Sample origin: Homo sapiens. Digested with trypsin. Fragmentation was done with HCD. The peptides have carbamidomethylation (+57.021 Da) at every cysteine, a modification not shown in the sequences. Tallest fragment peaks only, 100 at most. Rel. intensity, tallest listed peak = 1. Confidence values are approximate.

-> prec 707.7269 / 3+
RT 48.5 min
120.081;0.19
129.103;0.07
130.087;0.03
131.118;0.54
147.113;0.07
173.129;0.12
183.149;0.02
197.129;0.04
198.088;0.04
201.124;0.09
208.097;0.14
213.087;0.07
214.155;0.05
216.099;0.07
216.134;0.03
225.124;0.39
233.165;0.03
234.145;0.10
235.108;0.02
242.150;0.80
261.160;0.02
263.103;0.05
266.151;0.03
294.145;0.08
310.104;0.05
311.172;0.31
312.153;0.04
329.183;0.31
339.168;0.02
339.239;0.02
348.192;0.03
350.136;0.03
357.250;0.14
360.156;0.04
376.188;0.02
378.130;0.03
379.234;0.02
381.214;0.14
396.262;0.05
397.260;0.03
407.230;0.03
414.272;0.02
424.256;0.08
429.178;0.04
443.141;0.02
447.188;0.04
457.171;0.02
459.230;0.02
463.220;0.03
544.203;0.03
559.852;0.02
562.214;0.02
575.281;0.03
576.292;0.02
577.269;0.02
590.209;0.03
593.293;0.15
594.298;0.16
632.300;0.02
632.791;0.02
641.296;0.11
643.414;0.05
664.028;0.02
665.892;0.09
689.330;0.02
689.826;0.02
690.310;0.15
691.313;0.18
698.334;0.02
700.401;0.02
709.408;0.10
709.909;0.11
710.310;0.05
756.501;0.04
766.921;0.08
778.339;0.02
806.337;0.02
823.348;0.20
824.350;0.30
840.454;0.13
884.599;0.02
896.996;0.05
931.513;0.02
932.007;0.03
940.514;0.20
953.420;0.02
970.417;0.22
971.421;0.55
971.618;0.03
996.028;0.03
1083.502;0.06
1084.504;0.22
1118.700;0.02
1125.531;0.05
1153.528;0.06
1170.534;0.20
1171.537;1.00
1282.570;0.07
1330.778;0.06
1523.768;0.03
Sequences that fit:
1) LQSLFDSPDFSKITGKPIK (98%)
PTMs: none | Elemental formula: C98H157N23O29 | Calculated mass: 2120.1518 Da | Precursor mass error: +3.4 ppm | From protein: Pigment epithelium-derived factor (SERPINF1, P36955) | Organism: Homo sapiens
Assigned peaks:
242.150,b2+
225.124,b2-NH3+
329.183,b3+
311.172,b3-H2O+
940.514,y17++
120.081,immonium F
357.250,y3+
840.454,y15++
709.909,y13++ isotope
709.408,y13++
665.892,y12++
424.256,b4-H2O+
766.921,y14++
129.103,y1-H2O+
147.113,y1+
1330.778,y12+
214.155,a2+
396.262,int(GKPI)
643.414,y6+
896.996,y16++
312.153,b3-NH3+
360.156,int(PDF)
447.188,int(FDSP)
756.501,y7+
932.007,y17-NH3++
575.281,int(PDFSK)
130.087,y1-NH3+
971.618,y9+
348.192,int(SLF)
996.028,y18-NH3++
350.136,int(FDS)
463.220,int(SLFD)
931.513,y17-H2O++
1118.700,y10+
700.401,y13-H2O++
376.188,int(LFD)
559.852,y10++
884.599,y8+
339.239,y3-H2O+